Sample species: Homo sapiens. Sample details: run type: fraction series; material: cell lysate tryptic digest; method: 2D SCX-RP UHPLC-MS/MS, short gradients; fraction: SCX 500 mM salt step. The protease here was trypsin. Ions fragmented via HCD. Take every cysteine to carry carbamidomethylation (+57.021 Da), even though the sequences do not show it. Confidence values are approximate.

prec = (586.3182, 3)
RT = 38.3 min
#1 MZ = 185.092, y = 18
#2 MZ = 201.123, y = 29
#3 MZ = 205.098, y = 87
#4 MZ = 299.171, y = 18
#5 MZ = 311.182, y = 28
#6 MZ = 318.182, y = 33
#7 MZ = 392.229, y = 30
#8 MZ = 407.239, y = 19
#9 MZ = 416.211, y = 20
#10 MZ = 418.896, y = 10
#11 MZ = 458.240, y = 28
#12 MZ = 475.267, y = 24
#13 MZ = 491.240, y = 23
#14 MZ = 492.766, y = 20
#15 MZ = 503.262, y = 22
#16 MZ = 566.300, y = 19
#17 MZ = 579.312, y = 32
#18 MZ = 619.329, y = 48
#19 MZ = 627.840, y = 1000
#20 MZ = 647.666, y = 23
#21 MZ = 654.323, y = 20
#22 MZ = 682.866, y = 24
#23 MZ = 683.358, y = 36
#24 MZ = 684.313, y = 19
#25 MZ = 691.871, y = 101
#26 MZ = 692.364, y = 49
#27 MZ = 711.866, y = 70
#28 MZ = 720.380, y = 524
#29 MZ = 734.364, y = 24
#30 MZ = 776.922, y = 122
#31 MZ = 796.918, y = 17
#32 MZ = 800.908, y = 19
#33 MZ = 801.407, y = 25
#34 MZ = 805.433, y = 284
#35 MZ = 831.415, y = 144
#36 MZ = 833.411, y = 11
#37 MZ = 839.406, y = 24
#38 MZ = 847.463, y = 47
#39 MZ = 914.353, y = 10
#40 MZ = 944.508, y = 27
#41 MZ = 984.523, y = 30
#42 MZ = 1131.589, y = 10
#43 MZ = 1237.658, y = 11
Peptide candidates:
  FGLGQPGRIPGSVNAMR - 0.99
PTMs: none; Chemical formula: C76H125N25O21S; Theoretical neutral mass: 1755.9203 Da; Mass error: +7.1 ppm; Matched intensity: 86%; Protein's organism: Homo sapiens; Measured neutral mass: 1755.933 Da; Residues whose order the peaks leave open: G7-R8, G11-V13, N14-R17
Assignments: 491.240 y4, 734.364 y7, 831.415 y8, 416.211 y8++, 944.508 y9, 579.312 y11++, 627.840 y12++, 691.871 y13++, 720.380 y14++, 776.922 y15++, 805.433 y16++, 205.098 b2, 318.182 b3, 503.262 b5, 1237.658 y12-NH3, 619.329 y12-NH3++, 682.866 y13-H2O++, 683.358 y13-NH3++, 711.866 y14-NH3++, 796.918 y16-NH3++, 475.267 a5, 299.171 internal-LGQ, 311.182 internal-PGR